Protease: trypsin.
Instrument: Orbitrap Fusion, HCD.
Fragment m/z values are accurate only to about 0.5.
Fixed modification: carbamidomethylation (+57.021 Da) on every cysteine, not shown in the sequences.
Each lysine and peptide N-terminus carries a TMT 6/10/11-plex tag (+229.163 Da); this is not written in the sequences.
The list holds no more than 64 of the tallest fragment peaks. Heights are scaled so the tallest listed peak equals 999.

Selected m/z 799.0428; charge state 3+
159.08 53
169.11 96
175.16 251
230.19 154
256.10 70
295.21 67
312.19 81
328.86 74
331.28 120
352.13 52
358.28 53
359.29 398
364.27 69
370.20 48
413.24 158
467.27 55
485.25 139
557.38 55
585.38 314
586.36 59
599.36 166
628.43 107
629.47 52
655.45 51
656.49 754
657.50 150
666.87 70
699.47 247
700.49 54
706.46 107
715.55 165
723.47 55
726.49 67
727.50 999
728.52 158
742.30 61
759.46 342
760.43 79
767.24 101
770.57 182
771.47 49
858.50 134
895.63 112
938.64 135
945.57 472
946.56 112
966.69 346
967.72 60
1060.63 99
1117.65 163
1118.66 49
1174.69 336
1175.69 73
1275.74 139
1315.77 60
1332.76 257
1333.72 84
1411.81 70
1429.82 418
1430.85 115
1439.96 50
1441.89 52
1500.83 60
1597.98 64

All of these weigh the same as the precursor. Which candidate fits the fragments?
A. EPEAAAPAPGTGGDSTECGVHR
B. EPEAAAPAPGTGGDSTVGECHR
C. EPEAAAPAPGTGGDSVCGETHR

C - EPEAAAPAPGTGGDSVCGETHR.

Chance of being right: 0.99
What each peak is: y1 175.16, y2 312.19, y3 413.24, y5 599.36, y6 759.46, y7 858.50, y8 945.57, y9 1060.63, y10 1117.65, y11 1174.69, y12 1275.74, y13 1332.76, y13^2 666.87, y14 1429.82, y14^2 715.55, y15 1500.83, y16 1597.98, b1 359.29, b3 585.38, b4 656.49, b5 727.50, b7 895.63, b8 966.69, y2-NH3 295.21, y14-H2O 1411.81, y14-H2O^2 706.46, a1 331.28, a4 628.43, a5 699.47, a6 770.57, a8 938.64, b3 13C 586.36, b4 13C 657.50, b5 13C 728.52, y6 13C 760.43, y8 13C 946.56, b8 13C 967.72, y10 13C 1118.66, y11 13C 1175.69, y13 13C 1333.72, y14 13C 1430.85